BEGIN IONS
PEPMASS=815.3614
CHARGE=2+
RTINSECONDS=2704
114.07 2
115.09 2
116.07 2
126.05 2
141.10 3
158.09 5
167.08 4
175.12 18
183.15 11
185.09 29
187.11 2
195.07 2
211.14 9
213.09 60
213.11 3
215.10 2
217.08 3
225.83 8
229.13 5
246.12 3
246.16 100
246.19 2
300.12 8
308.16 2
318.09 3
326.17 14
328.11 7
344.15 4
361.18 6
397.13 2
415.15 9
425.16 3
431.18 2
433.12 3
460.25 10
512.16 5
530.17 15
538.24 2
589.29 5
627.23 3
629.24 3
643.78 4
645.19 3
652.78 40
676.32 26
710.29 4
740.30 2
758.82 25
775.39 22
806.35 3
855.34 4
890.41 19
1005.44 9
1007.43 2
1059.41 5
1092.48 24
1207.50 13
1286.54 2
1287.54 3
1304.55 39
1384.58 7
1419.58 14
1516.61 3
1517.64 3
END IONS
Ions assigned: y2 (246.16) | internal-PD (213.09) | y12 2+ (652.78) | y12 (1304.55) | internal-PD-CO (185.09) | y6 (676.32) | y14 2+ (758.82) | y10 (1092.48) | y7 (775.39) | y8 (890.41) | y1 (175.12) | internal-PDSDD (530.17) | b3 (326.17) | y13 (1419.58) | y11 (1207.50) | a2 (183.15) | y4 (460.25) | internal-DPDS (415.15) | y9 (1005.44) | b2 (211.14) | internal-PDS (300.12) | internal-DPD (328.11) | b13 (1384.58) | y3 (361.18) | y2-NH3 (229.13) | y1-NH3 (158.09) | y5 (589.29) | y3-NH3 (344.15) | y13 2+ (710.29) | y12-H2O 2+ (643.78) | b8 (855.34) | precursor-H2O 2+ (806.35) | internal-DSD (318.09) | internal-SE (217.08) | internal-PDPD (425.16) | internal-PDSDDV (629.24) | y12-NH3 (1287.54) | internal-DSDD (433.12) | internal-PDPDSD (627.23) | internal-DVSE (431.18) | b3-H2O (308.16) | internal-VS (187.11) | y12-H2O (1286.54) | b7 (740.30) | b5 (538.24) | internal-DV (215.10)
Peptide: IPDPDSDDVSEVDAR
Certainty: 99%
Modifications: none
Molecular formula: C66H104N18O30
Calculated mass: 1628.7166 Da
Error: -5.1 ppm
Matched intensity: 91%
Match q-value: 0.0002
Source protein: SWI/SNF-related matrix-associated actin-dependent regulator of chromatin subfamily A member 4 (SMARCA4, P51532)
Location: 690-704
Organism: Homo sapiens
Neutral mass: 1628.708 Da

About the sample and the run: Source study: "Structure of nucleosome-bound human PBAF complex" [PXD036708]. Sample source (organism): Homo sapiens. Conditions of this sample: strain: Expi293F; material: purified recombinant PBAF complex bound to acetylated nucleosome; treatment: DSS cross-linking with ADP-BeF3. Enzyme used for proteolysis: trypsin. Acquired on Q Exactive with HCD.